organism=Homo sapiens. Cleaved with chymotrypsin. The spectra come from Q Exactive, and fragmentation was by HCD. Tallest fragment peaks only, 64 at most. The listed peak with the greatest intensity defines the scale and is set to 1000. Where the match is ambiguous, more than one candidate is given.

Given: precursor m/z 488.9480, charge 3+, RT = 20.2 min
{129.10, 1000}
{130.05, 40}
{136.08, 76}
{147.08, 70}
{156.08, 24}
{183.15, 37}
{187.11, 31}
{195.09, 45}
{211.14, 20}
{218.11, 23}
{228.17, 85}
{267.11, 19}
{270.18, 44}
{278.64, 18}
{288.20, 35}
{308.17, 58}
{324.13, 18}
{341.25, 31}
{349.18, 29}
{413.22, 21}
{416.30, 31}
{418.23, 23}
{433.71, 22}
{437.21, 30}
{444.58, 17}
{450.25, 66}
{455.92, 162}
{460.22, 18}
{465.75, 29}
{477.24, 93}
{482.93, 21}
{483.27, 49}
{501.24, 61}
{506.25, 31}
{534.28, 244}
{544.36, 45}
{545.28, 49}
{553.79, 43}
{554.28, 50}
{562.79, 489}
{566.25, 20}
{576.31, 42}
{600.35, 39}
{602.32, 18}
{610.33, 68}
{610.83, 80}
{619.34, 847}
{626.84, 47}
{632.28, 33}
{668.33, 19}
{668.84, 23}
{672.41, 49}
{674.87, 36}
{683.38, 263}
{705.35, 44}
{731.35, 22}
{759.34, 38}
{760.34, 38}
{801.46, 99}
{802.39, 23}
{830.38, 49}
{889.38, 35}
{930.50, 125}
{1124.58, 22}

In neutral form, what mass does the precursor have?
1463.822 Da; that is (m/z − 1.00728) times 3.

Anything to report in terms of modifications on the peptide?
None to report.

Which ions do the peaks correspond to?
- y2, 288.20
- y3, 416.30
- y4, 544.36
- y5, 672.41
- y6, 801.46
- y7, 930.50
- y7²⁺, 465.75
- y8²⁺, 534.28
- y9, 1124.58
- y9²⁺, 562.79
- y10²⁺, 619.34
- y10³⁺, 413.22
- y11²⁺, 683.38
- y11³⁺, 455.92
- b2, 228.17
- b3, 341.25
- y9-H2O²⁺, 553.79
- y9-NH3²⁺, 554.28
- y10-H2O²⁺, 610.33
- y10-NH3²⁺, 610.83
- y11-NH3²⁺, 674.87
- b2-NH3, 211.14
- precursor-NH3³⁺, 483.27
- int(GH), 195.09
- int(HE), 267.11
- int(LGH), 308.17
- int(GHE), 324.13
- int(LGHE), 437.21

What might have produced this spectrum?
VKLGHEEQQKRL
Posterior probability: 0.99
Alternatives: none in contention